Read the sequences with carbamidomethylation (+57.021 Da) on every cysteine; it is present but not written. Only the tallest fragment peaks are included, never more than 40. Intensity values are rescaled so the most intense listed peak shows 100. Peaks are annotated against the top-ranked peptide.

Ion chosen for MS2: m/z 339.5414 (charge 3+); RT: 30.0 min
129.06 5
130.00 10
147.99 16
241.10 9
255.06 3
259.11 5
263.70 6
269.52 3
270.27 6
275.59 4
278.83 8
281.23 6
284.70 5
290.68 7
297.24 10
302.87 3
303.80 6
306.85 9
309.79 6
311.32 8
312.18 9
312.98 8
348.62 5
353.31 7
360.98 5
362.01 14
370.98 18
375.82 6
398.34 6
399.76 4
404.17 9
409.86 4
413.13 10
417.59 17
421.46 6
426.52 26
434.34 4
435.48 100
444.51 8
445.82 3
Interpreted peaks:
y1	147.99
b2	270.27
b5-H2O(2+)	311.32
b6-H2O(2+)	362.01
b6(2+)	370.98
b3	398.34
b7-H2O(2+)	426.52
b7(2+)	435.48
Best candidate: RLKKLTEE
Match confidence: 0.98
PTMs: none
Bonds covered: 4 of 7
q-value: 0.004
Protein: Switch-activating protein 1 (sap1, P40847)
Residues: 149-156
Protein's organism: Schizosaccharomyces pombe
Measured neutral mass: 1015.602 Da

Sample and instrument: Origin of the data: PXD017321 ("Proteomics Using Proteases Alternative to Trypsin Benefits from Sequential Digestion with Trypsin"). The origin of the sample is Schizosaccharomyces pombe OY26. Mass spectrometer LTQ Orbitrap Elite, fragmentation CID. The fragment scans are low resolution (about ±0.5 m/z).